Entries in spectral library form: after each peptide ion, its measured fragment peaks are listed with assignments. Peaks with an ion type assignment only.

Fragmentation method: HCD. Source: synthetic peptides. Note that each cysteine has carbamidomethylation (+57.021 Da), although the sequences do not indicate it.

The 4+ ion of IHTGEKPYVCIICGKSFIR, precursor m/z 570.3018
> peak 110.0713 I=78 (H immonium)
> peak 120.0809 I=55 (F immonium)
> peak 133.0431 I=28 (C(cam) immonium)
> peak 136.0758 I=48 (Y immonium)
> peak 175.1189 I=30 (y1)
> peak 186.1237 I=9 (int. GK)
> peak 223.1552 I=19 (a2)
> peak 233.1283 I=28 (int. PY-CO)
> peak 233.1648 I=10 (int. FI-CO)
> peak 239.1127 I=13 (int. HT)
> peak 246.1268 I=28 (int. CI-CO)
> peak 251.1500 I=77 (b2)
> peak 260.1062 I=12 (int. VC)
> peak 261.1226 I=28 (int. PY)
> peak 261.1584 I=13 (int. FI)
> peak 274.1219 I=16 (int. CI)
> peak 352.1994 I=9 (b3)
> peak 360.1937 I=14 (int. PYV)
> peak 434.2294 I=18 (y7^2+)
> peak 435.2691 I=10 (y3)
> peak 490.7696 I=11 (y8^2+)
> peak 522.3032 I=54 (y4)
> peak 584.2893 I=9 (b10-H2O^2+)
> peak 593.2937 I=14 (b10^2+)
> peak 627.3278 I=32 (y10^2+)
> peak 650.3972 I=11 (y5)
> peak 676.8676 I=15 (y11^2+)
> peak 707.4214 I=51 (y6)
> peak 758.3938 I=11 (y12^2+)
> peak 806.9210 I=20 (y13^2+)
> peak 850.4290 I=10 (y7-NH3)
> peak 867.4508 I=100 (y7)
> peak 980.5344 I=63 (y8)
> peak 1093.6208 I=20 (y9)
> peak 1253.6449 I=20 (y10)
P(correct): 99%